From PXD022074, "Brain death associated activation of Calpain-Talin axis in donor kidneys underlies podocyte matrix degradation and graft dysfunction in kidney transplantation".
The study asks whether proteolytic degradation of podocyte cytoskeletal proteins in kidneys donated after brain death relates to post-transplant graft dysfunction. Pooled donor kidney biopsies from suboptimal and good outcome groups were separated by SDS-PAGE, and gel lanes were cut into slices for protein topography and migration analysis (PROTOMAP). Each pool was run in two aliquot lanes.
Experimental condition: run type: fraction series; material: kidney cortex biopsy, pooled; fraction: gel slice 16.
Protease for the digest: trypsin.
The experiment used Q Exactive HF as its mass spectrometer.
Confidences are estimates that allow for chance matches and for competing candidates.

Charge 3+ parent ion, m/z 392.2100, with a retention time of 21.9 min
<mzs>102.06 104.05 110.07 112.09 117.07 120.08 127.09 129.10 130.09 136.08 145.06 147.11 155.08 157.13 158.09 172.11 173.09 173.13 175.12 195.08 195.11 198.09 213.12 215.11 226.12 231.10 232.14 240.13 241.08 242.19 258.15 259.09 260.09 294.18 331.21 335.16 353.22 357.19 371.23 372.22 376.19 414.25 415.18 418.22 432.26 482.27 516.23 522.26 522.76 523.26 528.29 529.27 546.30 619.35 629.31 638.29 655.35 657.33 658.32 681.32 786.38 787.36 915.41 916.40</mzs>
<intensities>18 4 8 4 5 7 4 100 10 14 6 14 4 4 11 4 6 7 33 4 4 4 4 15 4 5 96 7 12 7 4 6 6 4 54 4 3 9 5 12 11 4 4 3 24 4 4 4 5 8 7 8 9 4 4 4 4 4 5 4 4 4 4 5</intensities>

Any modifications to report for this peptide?
None to report.

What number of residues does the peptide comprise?
A total of 10 residues.

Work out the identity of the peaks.
175.12 is y1 | 232.14 is y2 | 331.21 is y3 | 432.26 is y4 | 546.30 is y5 | 242.19 is b2 | 371.23 is b3 | 629.31 is b5 | 158.09 is y1-NH3 | 215.11 is y2-NH3 | 414.25 is y4-H2O | 528.29 is y5-H2O | 529.27 is y5-NH3 | 657.33 is y6-H2O | 658.32 is y6-NH3 | 786.38 is y7-H2O | 787.36 is y7-NH3 | 915.41 is y8-H2O | 916.40 is y8-NH3 | 522.26 is y9-H2O++ | 353.22 is b3-H2O | 482.27 is b4-H2O | 231.10 is internal EE-CO | 240.13 is internal KE-H2O | 241.08 is internal EE-H2O | 258.15 is internal KE | 259.09 is internal EE | 516.23 is internal KEEE | 102.06 is imm(E) | 112.09 is imm(R-NH3)

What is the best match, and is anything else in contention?
LKEEENTVGR
How sure: very likely, 90%

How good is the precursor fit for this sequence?
Taking 392.2069 as the calculated m/z, the error equals +7.8 ppm.